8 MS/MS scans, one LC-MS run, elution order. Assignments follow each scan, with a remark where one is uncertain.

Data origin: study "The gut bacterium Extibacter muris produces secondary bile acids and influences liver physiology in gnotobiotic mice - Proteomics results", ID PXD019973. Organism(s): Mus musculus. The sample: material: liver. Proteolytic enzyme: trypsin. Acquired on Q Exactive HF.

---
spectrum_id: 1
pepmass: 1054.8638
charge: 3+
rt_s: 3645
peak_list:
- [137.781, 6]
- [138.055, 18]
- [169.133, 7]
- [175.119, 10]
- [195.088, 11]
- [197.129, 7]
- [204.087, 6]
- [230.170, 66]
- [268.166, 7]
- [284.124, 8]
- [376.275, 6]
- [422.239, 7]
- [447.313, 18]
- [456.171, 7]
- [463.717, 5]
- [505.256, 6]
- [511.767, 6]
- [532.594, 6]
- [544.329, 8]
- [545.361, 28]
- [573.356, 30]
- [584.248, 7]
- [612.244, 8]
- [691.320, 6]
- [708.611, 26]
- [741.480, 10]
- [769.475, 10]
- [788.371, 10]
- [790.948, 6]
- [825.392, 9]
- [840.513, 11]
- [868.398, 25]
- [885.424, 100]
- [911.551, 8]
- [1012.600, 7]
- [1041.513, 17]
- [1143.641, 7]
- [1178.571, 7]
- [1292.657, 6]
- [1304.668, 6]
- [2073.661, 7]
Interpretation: ASGK[TMT6plex]PVAATMC[Carbamidomethyl]IGPEGDLHGVPPGEC[Carbamidomethyl]AVR (good, 90%)
Mass error: +2.3 ppm
Protein match: Betaine--homocysteine S-methyltransferase 1 (Bhmt, O35490)
Protein's organism: Mus musculus
Ion assignments: PV-CO internal at 169.133, y1 at 175.119, HG internal at 195.088, PV internal at 197.129, intact tag at 230.170, PVA internal at 268.166, GPE internal at 284.124, y4 at 505.256, a4 at 545.361, b4 at 573.356, PPGEC[Carbamidomethyl]A internal at 612.244, y6 at 691.320, a6 at 741.480, b6 at 769.475, y7 at 788.371, b7 at 840.513, y8-NH3 at 868.398, y8 at 885.424, b8 at 911.551, b9 at 1012.600, y10 at 1041.513, b10 at 1143.641, y11 at 1178.571

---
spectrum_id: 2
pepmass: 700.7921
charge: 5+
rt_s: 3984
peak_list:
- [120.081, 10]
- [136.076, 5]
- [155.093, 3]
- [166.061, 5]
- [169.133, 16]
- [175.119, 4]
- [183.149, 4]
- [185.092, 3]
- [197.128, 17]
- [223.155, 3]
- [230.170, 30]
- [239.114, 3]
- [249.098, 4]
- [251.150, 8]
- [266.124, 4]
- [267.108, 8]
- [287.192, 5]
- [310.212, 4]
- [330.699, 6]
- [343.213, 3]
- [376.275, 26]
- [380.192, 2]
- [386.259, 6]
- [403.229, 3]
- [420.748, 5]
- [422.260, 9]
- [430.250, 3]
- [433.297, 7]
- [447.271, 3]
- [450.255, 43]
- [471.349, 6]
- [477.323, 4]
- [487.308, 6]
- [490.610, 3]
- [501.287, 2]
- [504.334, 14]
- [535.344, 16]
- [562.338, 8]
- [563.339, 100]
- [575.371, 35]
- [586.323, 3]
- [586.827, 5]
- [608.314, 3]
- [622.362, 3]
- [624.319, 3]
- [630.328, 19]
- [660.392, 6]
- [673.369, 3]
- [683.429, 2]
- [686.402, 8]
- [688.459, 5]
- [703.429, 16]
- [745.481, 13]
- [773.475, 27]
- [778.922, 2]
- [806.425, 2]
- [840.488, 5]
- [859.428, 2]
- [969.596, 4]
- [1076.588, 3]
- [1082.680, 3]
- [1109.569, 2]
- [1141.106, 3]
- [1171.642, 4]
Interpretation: [TMT6plex]-GYIPIPVIHEQN[Deamidated]ITRPAAQPSFHQAQK[TMT6plex] (fair, 65%) / [TMT6plex]-GYIPIPVIHEQNITRPAAQPSFHQAQK[TMT6plex] as its M+1 isotope (speculative, 20%) / [TMT6plex]-GYIPIPVIHEQ[Deamidated]NITRPAAQPSFHQAQK[TMT6plex] (speculative, 5%) / [TMT6plex]-GYIPIPVIHEQNITRPAAQ[Deamidated]PSFHQAQK[TMT6plex] (speculative, 5%)
Protein match: BAG family molecular chaperone regulator 3 (Bag3, Q9JLV1)
Protein's organism: Mus musculus
Ion assignments (first sequence): F immonium at 120.081, Y immonium at 136.076, PV-CO internal at 169.133, PS internal at 185.092, PV internal at 197.128, IH-CO internal at 223.155, intact tag at 230.170, HE-CO internal at 239.114, HE-H2O internal at 249.098, IH internal at 251.150, HQ internal at 266.124, HE internal at 267.108, b1 at 287.192, IPV internal at 310.212, y1 at 376.275, IHE internal at 380.192, y5^2+ at 420.748, a2 at 422.260, PVIH internal at 447.271, b2 at 450.255, y2-NH3 at 487.308, y2 at 504.334, a3 at 535.344, b3 at 563.339, y3 at 575.371, y8^2+ at 586.323, b4 at 660.392, y4-NH3 at 686.402, y4 at 703.429, a5 at 745.481, b5 at 773.475, y5 at 840.488, b7 at 969.596, b8 at 1082.680, y18^2+ at 1141.106, y8 at 1171.642

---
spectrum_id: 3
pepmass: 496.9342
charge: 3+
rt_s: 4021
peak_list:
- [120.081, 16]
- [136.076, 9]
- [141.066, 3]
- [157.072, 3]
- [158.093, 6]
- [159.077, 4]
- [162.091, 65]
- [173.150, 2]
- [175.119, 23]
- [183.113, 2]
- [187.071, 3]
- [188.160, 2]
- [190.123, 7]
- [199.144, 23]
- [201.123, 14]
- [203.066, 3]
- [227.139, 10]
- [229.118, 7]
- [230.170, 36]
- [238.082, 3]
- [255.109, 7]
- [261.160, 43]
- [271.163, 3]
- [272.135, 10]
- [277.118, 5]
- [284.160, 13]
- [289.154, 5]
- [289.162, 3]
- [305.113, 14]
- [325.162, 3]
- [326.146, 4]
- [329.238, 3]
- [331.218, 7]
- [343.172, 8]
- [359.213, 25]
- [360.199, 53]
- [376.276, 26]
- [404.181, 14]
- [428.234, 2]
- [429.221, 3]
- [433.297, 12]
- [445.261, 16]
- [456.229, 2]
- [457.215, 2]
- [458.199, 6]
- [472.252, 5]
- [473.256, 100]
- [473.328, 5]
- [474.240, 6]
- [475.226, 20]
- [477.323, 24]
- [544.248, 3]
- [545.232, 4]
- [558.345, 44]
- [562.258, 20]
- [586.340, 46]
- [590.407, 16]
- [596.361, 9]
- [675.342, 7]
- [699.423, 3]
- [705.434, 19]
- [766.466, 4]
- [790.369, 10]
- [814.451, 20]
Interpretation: [TMT6plex]-ENIIDLSN[Deamidated]ANR (firm, 99%)
Mass error: +1.7 ppm
Ion assignments: y1-NH3 at 158.093, N[Deamidated]A-CO internal at 159.077, y1 at 175.119, LS-H2O internal at 183.113, N[Deamidated]A internal at 187.071, LS internal at 201.123, SN[Deamidated] internal at 203.066, ID internal at 229.118, intact tag at 230.170, y2-NH3 at 272.135, y2 at 289.162, a1 at 331.218, y3-NH3 at 343.172, b1 at 359.213, y3 at 360.199, a2 at 445.261, b2-NH3 at 456.229, y4-H2O at 457.215, y4-NH3 at 458.199, b2 at 473.256, y4 at 475.226, y5-H2O at 544.248, y5-NH3 at 545.232, a3 at 558.345, y5 at 562.258, b3 at 586.340, y6 at 675.342, b4 at 699.423, y7 at 790.369, b5 at 814.451

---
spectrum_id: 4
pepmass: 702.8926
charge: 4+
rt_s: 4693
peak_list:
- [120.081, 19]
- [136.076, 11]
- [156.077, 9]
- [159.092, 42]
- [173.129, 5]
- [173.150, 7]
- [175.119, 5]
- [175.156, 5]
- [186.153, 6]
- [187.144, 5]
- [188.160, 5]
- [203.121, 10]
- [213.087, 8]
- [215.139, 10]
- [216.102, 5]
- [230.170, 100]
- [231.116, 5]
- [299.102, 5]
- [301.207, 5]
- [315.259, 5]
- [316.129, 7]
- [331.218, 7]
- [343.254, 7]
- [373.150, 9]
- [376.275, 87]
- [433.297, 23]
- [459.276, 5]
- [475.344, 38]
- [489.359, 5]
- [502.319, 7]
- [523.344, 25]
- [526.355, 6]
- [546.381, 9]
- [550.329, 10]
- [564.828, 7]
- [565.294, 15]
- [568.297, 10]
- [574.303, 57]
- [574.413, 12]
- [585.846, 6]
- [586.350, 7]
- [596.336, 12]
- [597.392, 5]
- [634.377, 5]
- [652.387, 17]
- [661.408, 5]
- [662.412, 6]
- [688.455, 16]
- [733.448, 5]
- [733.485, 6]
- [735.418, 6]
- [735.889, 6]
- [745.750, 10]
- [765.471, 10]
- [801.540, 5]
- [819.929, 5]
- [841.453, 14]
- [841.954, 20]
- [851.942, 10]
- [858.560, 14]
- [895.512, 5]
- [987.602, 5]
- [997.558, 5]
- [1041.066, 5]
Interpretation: [TMT6plex]-TQDPAK[TMT6plex]APNSPDVLEIEFK[TMT6plex] with a sodium ion in place of a proton (+21.982 Da); the site is not settled (good, 90%)
Protein match: Argininosuccinate synthase (Ass1, P16460)
Protein's organism: Mus musculus
Ion assignments: F immonium at 120.081, intact tag at 230.170, b1 at 331.218, y1 at 376.275, b2 at 459.276, y2 at 523.344, PAK[TMT6plex] internal at 526.355, b6^2+ at 550.329, b3 at 574.303, b7^2+ at 585.846, b7^2+ M+1 at 586.350, PAK[TMT6plex]A internal at 597.392, b8^2+ at 634.377, y3 at 652.387, y16^3+ at 745.750, y4 at 765.471, y12^2+ at 819.929, b12^2+ at 851.942

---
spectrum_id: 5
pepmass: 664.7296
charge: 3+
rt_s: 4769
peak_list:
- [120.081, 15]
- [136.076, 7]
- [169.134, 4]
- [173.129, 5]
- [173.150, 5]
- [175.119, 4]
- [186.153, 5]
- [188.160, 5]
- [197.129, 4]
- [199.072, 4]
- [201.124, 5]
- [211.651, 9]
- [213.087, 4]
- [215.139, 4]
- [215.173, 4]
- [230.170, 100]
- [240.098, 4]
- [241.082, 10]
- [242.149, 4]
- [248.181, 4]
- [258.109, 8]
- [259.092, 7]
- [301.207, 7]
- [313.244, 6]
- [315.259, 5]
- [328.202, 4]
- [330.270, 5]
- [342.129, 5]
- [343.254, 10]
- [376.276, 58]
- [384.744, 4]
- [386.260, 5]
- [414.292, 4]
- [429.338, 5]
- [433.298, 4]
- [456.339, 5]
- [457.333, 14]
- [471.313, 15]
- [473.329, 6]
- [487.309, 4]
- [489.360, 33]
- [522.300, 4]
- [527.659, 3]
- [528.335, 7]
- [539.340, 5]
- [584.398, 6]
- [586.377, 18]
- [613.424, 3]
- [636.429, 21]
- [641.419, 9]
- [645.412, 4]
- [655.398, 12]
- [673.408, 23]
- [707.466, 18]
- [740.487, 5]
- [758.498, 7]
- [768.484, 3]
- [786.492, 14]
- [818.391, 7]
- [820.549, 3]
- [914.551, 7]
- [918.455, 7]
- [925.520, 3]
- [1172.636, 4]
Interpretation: K[TMT6plex]VESLQEEIAFLK[TMT6plex] (firm, 98%)
Mass error: -2.0 ppm
Protein match: Vimentin (Vim, P20152)
Protein's organism: Mus musculus
Ion assignments: F immonium at 120.081, SL-CO internal at 173.129, SL internal at 201.124, intact tag at 230.170, QE-H2O internal at 240.098, EE-H2O internal at 241.082, LQ internal at 242.149, QE internal at 258.109, EE internal at 259.092, b4-H2O^2+ at 328.202, a1 at 330.270, y1 at 376.276, b5-H2O^2+ at 384.744, a2 at 429.338, b2 at 457.333, y2 at 489.360, b7^2+ at 522.300, b3 at 586.377, y3 at 636.429, a4 at 645.412, b4-H2O at 655.398, b4 at 673.408, y4 at 707.466, a5 at 758.498, b5-H2O at 768.484, b5 at 786.492, y5 at 820.549, b6 at 914.551, b8 at 1172.636

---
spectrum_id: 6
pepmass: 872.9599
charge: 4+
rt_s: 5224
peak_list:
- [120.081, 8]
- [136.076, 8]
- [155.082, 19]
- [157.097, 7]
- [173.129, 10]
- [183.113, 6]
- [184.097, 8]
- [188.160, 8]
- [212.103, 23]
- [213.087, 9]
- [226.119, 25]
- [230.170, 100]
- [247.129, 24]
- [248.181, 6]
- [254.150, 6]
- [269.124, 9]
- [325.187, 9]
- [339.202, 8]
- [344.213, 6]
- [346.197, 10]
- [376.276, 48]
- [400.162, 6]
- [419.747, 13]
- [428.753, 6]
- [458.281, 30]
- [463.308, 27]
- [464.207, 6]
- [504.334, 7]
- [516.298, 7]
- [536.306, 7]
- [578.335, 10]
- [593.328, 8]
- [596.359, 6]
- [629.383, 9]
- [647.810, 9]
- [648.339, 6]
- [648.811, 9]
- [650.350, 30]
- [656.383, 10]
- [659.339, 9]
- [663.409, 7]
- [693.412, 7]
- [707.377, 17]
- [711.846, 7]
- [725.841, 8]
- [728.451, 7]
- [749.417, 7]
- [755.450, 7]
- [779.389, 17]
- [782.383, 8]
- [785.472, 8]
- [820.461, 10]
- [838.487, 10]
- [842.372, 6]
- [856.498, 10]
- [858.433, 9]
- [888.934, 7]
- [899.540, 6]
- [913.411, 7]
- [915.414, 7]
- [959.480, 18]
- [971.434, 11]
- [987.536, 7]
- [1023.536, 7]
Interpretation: [TMT6plex]-NSPMAQTPPC[Carbamidomethyl]HLPNIPGVTSPGALIEDSK[TMT6plex] as its M+2 isotope (good, 85%)
Protein match: Eukaryotic translation initiation factor 4E-binding protein 2 (Eif4ebp2, P70445)
Protein's organism: Mus musculus
Ion assignments: PGA internal at 226.119, intact tag at 230.170, PGV internal at 254.150, LPN internal at 325.187, PGAL internal at 339.202, b1 at 344.213, y1 at 376.276, y2 at 463.308, y3 at 578.335, b4 at 659.339, y4 at 707.377, b11^2+ at 725.841, b12^2+ at 782.383, y5 at 820.461, b6 at 858.433, b7 at 959.480
Likely co-fragmented peptide: [TMT6plex]-IDPTVTMMQVEEK[TMT6plex]PDVTYSDVGGC[Carbamidomethyl]K[TMT6plex] [z=4] - b2 at 458.281, y2 at 536.306, y3 at 593.328, y4 at 650.350, b4 at 656.383, y5 at 749.417, b5 at 755.450, b6 at 856.498, b7 at 987.536

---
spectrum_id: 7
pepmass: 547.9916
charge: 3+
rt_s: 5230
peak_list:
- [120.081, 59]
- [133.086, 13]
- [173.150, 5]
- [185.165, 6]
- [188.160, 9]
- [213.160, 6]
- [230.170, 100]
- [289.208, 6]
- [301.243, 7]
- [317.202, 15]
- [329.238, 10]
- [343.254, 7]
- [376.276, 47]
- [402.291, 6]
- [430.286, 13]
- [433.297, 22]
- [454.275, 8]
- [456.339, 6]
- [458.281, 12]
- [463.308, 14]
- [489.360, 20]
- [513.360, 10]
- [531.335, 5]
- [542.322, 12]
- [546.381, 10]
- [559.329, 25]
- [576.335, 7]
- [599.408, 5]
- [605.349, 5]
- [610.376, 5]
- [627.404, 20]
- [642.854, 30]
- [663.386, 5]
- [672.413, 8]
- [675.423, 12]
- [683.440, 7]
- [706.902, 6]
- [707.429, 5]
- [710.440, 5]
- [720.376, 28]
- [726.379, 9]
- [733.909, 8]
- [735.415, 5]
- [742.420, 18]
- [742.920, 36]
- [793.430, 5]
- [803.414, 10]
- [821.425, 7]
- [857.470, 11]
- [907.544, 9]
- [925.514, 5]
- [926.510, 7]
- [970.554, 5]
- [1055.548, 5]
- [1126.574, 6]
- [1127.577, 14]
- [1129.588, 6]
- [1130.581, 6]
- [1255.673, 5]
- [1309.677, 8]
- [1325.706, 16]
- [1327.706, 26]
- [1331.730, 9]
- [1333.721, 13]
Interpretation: no peptide assigned

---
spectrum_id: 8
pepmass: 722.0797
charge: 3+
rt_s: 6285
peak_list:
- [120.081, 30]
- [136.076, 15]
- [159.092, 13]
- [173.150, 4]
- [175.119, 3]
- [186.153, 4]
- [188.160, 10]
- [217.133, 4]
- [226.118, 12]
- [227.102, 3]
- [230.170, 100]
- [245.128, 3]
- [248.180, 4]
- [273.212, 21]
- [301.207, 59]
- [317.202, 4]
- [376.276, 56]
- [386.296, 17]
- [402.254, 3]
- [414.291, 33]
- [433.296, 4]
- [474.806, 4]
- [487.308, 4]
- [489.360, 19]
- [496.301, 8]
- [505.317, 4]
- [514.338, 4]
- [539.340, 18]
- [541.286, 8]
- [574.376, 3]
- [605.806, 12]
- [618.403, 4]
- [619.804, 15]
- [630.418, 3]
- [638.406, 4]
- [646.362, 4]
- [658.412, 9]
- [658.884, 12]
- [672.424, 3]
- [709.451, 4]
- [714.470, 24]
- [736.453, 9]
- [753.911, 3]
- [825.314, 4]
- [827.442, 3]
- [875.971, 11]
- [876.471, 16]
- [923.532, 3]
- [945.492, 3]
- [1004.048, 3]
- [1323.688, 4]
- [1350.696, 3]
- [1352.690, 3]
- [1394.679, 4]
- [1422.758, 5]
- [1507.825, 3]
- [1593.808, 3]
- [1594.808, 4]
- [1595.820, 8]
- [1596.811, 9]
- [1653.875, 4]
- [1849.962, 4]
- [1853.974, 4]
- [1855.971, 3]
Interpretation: [TMT6plex]-ALPFWNEEIVPQIK[TMT6plex], carrying a sodium ion in place of a proton (+21.982 Da) at an undetermined site (good, 90%)
Protein match: Phosphoglycerate mutase 1 (Pgam1, Q9DBJ1)
Protein's organism: Mus musculus
Ion assignments: F immonium at 120.081, W immonium at 159.092, PF-CO internal at 217.133, PQ internal at 226.118, intact tag at 230.170, PF internal at 245.128, a1 at 273.212, b1 at 301.207, y1 at 376.276, a2 at 386.296, b2 at 414.291, y2 at 489.360, a4 at 630.418, b4 at 658.412, y4 at 714.470, y10^2+ at 753.911, PFWNE[Cation:Na]E internal at 825.314, y11^2+ at 827.442, y12^2+ at 875.971, y12^2+ M+1 at 876.471, y11 at 1653.875